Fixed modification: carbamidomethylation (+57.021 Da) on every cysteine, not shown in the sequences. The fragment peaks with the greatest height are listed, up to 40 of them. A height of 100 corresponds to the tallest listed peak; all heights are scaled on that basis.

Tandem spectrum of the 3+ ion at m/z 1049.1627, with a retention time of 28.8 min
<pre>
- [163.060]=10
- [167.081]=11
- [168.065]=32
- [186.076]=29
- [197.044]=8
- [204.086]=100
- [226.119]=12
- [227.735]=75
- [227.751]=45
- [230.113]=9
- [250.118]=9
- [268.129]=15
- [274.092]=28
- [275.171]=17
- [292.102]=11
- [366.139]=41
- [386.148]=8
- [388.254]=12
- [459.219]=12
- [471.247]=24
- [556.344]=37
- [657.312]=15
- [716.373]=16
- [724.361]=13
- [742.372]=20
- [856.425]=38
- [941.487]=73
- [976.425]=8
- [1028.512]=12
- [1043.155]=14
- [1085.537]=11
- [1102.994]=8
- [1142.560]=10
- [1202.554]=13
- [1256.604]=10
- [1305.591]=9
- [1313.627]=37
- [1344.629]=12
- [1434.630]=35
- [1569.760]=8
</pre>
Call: AATQSPSVSSSSSGAEPSTLGGGGGSPGACPALGAK
Estimated probability: 90%
Modified residues: only the fixed ones | Formula: C127H209N39O52S | Mass error: +1.1 ppm | Share of listed intensity explained: 50% | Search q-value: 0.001
Peak identities: 226.119 b_3-H2O, 230.113 int(TQ), 275.171 y_3, 386.148 int(PGAC), 388.254 y_4, 459.219 b_5, 471.247 y_10^2, 556.344 y_6, 657.312 y_16^2, 716.373 y_7, 724.361 b_8-H2O, 742.372 b_8, 856.425 y_20^2, 941.487 y_10, 1028.512 y_11, 1043.155 p-H2O^3, 1085.537 y_12, 1142.560 y_13, 1202.554 y_28^2, 1256.604 y_15, 1305.591 b_15, 1313.627 y_16, 1434.630 b_16

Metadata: Protease for the digest: trypsin. Peptides were fragmented with HCD.